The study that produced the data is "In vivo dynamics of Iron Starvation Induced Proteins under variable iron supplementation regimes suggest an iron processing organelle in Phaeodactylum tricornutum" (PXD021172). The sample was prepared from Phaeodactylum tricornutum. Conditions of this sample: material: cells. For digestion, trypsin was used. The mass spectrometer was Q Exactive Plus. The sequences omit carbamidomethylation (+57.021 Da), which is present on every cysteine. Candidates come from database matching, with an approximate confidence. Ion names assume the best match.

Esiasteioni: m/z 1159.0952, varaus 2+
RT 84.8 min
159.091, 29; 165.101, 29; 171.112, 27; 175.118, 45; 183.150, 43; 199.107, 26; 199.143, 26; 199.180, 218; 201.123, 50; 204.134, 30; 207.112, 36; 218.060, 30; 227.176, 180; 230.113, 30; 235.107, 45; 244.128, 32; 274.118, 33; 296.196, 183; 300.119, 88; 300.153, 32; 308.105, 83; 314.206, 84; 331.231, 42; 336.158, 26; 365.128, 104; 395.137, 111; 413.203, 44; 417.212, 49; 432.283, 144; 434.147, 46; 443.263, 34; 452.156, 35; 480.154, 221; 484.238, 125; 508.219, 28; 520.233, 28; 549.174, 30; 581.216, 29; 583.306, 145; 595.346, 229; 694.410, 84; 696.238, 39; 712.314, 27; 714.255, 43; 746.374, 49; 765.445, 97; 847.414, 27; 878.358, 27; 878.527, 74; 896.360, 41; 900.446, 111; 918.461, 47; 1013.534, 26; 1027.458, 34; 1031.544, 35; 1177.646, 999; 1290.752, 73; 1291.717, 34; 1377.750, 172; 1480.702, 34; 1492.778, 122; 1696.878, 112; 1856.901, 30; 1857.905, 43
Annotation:
  331.231 y3 +AIK
  432.283 y4 +T
  595.346 y5 +Y
  694.410 y6 +V
  765.445 y7 +A
  878.527 y8 +L
  1177.646 y11 +PSD
  1290.752 y12 +I
  1377.750 y13 +S
  1492.778 y14 +D
  1696.878 y16 +GF
  1856.901 y17 +C
  227.176 b2 +II
  314.206 b3 +S
  1027.458 b9
  296.196 b3-H2O
  443.263 b4-H2O
  199.180 a2
  171.112 int. AV
  201.123 int. IS
  207.112 int. SF-CO
  218.060 int. CG
  235.107 int. SF
  300.119 int. PSD
  300.153 int. DLA
  308.105 int. FC
  365.128 int. FCG
  395.137 int. SFC
  413.203 int. DSIP
  452.156 int. SFCG
  480.154 int. CGFD
  484.238 int. PSDLA
  508.219 int. ISFC
  583.306 int. PSDLAV
  1857.905 y17 isotope
Proposed peptide: IISFCGFDSIPSDLAVYTAIK
Conf.: confident, 99%
Modifications: only the fixed ones
Formula: C107H165N23O32S
Calculated mass: 2316.1712 Da
Error: +2.0 ppm
Explained intensity: 79%
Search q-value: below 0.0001
Order not shown by the fragments: G6-F7, P11-D13, A19-K21